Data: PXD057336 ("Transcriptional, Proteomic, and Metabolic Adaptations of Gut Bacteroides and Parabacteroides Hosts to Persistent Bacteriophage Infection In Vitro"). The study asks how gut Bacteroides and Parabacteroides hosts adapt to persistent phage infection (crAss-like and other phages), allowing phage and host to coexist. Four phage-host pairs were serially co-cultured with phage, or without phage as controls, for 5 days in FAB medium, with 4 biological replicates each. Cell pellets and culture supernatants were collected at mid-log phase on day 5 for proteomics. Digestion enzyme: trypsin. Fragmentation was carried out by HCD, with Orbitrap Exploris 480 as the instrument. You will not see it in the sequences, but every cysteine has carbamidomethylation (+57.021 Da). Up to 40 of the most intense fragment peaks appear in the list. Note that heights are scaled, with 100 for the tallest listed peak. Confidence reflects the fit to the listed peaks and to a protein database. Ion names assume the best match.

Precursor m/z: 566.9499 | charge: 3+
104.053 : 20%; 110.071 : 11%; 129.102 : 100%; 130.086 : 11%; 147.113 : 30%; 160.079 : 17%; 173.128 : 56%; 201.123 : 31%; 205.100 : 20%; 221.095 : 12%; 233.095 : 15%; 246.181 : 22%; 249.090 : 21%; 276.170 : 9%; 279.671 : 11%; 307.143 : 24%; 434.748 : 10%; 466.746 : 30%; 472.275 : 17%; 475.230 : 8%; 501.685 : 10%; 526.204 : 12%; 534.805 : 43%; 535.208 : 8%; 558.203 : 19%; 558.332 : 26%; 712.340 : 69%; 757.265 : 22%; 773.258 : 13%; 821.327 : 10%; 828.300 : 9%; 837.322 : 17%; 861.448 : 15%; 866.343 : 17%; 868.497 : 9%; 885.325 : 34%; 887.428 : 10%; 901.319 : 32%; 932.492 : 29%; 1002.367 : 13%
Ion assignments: 558.332 (y5) | 279.671 (y5++) | 712.340 (y12++) | 475.230 (y12+++) | 276.170 (b2) | 110.071 (imm(H))
ID: FKPEQCHVDPKTGR
ID confidence: about even, 60%